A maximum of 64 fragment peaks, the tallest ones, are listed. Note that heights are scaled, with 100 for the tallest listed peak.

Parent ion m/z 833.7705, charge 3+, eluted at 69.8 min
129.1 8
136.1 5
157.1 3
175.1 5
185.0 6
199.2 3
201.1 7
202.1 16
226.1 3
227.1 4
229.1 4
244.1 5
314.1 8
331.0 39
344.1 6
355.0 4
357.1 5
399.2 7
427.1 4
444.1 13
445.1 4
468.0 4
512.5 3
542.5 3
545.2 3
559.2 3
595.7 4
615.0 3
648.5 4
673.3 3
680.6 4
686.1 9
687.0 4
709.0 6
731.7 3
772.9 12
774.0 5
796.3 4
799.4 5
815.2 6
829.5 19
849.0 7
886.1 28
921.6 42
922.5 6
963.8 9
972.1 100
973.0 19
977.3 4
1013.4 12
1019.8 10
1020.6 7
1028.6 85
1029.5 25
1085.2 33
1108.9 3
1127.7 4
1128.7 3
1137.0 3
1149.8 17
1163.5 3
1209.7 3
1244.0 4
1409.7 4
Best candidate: SNEILTAIIQGMRKEEPSNNVR (near certain)
Modified residues: none | Elemental formula: C104H179N33O36S | Monoisotopic mass: 2498.2911 Da | Precursor error: -0.6 ppm | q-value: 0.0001 | Order taken from the database: S1-N2, Q10-E15, E16-V21
Ion assignments:
972.1	y17 2+
1028.6	y18 2+
921.6	y16 2+
331.0	b3
1085.2	y19 2+
886.1	y15 2+
829.5	y14 2+
1149.8	y20 2+
202.1	b2
444.1	b4
772.9	y13 2+
1019.8	y18-H2O 2+ or y18-NH3 2+
686.1	y6 or y18 3+
314.1	b3-NH3
815.2	y7
185.0	b2-NH3
175.1	y1
445.1	b4 isotope
427.1	b4-NH3
1409.7	b13-H2O

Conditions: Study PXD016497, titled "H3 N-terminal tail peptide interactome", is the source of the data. The material is from Xenopus laevis. Streptavidin beads carrying biotinylated H3.3 tail peptides incubated with interphase or mitotic egg extracts, washed, on-bead trypsin/LysC digestion, C18 StageTip desalting; RSLCnano nanoLC coupled to an Orbitrap Fusion Tribrid; Sequest HF search (Proteome Discoverer). The sample: material: egg extract; extract: biotinylated H3.3 N-terminal tail peptide pull-down, streptavidin beads. The protease used was trypsin. Fragmentation was done with HCD. Expect fragment mass errors of up to 0.5 m/z.